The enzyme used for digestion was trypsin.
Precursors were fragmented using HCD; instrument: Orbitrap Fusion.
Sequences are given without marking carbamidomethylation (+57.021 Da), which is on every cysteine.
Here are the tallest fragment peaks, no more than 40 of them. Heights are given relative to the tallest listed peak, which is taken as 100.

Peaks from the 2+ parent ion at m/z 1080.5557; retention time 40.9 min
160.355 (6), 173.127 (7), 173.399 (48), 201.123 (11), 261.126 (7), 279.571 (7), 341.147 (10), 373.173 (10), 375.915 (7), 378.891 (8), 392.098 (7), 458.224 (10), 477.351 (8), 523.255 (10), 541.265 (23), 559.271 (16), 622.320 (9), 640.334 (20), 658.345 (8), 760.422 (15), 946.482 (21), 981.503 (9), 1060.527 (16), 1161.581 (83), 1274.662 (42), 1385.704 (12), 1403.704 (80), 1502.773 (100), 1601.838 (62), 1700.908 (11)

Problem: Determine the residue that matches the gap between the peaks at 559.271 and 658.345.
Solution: Measured gap 99.074 versus residue mass 99.068: a match to valine (V).

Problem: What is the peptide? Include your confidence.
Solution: TVGDSVVVEITNGELTEEIR (99%)

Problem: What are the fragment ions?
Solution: a2 = 173.127, b2 = 201.123, b4 = 373.173, EITN internal = 458.224, b6-H2O = 541.265, b6 = 559.271, b7-H2O = 640.334, b7 = 658.345, y6 = 760.422, y8 = 946.482, y9 = 1060.527, y10 = 1161.581, y11 = 1274.662, y12-H2O = 1385.704, y12 = 1403.704, y13 = 1502.773, y14 = 1601.838, y15 = 1700.908

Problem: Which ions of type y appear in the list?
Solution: y6, y8, y9, y10, y11, y12, y13, y14 and y15.

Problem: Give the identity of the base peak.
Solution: m/z 1502.773, ion y13, the last 13 residues (VEITNGELTEEIR), charge 1+.

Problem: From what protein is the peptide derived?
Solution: Dihydrolipoyl dehydrogenase (pdhD1, A0A0D8FUU0), residues 246 to 265.

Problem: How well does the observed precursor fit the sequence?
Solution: Against the calculated m/z of 1080.5552, the error is +0.5 ppm.